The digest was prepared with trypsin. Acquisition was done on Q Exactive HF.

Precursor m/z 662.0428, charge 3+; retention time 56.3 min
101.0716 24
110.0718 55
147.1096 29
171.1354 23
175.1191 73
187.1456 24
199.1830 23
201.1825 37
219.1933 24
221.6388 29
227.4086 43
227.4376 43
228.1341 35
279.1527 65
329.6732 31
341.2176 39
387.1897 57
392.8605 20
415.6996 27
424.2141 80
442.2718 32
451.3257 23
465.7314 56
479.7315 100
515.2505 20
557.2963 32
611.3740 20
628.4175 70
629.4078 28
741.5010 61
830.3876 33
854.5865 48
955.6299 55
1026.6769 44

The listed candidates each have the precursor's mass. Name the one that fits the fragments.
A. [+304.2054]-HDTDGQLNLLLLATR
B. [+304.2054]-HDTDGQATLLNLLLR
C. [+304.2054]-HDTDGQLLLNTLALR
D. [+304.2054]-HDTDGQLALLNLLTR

It's B: [+304.2054]-HDTDGQATLLNLLLR. The b and y ions that match come to 11 for A, 16 for B, 11 for C and 11 for D.

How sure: 99%
Ion assignments: y1 +R = 175.1191, y5 = 628.4175, y6 +L = 741.5010, y7 +L = 854.5865, y8 +T = 955.6299, y9 +A = 1026.6769, b1 +[+304.2054]-H = 442.2718, b1^2+ = 221.6388, b2 +D = 557.2963, b2^2+ = 279.1527, b3^2+ +T = 329.6732, b4^2+ +D = 387.1897, b5 +G = 830.3876, b5^2+ = 415.6996, b6^2+ +Q = 479.7315, b7^2+ +A = 515.2505, int LN = 228.1341, int LLN = 341.2176, imm Q = 101.0716, imm H = 110.0718